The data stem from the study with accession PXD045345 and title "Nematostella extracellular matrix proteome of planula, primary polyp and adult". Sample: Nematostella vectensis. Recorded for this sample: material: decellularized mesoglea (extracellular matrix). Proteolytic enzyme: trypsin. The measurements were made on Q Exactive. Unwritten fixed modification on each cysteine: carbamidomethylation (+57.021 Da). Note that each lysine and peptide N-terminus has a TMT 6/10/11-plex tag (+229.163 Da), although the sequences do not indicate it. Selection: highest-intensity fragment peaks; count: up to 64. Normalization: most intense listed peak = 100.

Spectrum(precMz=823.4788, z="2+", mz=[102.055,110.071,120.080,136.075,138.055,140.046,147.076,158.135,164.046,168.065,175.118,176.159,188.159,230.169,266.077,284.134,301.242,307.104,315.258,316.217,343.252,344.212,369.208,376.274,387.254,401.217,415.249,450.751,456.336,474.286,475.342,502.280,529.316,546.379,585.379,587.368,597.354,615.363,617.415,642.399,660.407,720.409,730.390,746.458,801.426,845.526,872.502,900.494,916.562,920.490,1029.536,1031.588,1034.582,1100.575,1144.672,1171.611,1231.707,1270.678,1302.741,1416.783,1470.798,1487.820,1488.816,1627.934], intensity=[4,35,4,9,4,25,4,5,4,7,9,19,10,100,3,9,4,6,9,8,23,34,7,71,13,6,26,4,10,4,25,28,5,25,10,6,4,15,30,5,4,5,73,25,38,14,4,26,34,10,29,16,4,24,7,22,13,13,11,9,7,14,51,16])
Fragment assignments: imm. E 102.06, tag ion 230.17, a1 316.22, b1 344.21, y1 376.27, a2 387.25, b2 415.25, a3 474.29, y2 475.34, b3 502.28, y3 546.38, a4 587.37, b4-H2O 597.35, b4 615.36, y4 617.42, b5 730.39, y5 746.46, b6 801.43, y6 845.53, a7 872.50, b7 900.49, y7 916.56, b8 1029.54, y8 1031.59, b9 1100.58, y9 1144.67, b10 1171.61, y10 1231.71, b11 1270.68, y11 1302.74
Possible identities: {"NASLDAVEAAVK": "99%"}
PTMs: only the fixed ones | Precursor error: -1.3 ppm | Intensity explained: 68% | Cleavages seen: 11 of 11 | Source protein: Uncharacterized protein (NEMVEDRAFT_v1g160405, A7RM62) | Organism: Nematostella vectensis | Measured neutral mass: 1644.943 Da